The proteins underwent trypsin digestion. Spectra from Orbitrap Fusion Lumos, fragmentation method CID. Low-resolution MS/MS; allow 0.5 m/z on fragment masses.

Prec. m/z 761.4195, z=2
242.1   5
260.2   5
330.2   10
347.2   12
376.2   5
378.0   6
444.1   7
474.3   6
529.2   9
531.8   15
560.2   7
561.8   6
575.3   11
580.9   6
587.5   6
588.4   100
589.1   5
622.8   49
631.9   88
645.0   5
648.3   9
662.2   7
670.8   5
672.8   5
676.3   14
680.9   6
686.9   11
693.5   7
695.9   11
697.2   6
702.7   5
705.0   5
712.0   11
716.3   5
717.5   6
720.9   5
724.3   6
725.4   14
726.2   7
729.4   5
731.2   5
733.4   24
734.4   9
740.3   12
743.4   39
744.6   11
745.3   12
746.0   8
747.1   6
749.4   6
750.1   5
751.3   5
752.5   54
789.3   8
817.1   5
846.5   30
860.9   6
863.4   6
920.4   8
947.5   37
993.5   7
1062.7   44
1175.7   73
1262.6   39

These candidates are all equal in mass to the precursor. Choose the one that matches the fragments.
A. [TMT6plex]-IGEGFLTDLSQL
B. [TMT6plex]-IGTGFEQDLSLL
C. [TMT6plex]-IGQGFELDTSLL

Option A. Ion matches (b and y): 13 for A, 3 for B and 0 for C.

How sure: 0.99
Fragment assignments: 242.1 = y2-H2O, 260.2 = y2, 330.2 = y3-NH3, 347.2 = y3, 529.2 = b3, 575.3 = y5, 676.3 = y6, 716.3 = b5-NH3, 733.4 = b5, 734.4 = b5 M+1, 752.5 = precursor-H2O++, 789.3 = y7, 846.5 = b6, 947.5 = b7, 993.5 = y9, 1062.7 = b8, 1175.7 = b9, 1262.6 = b10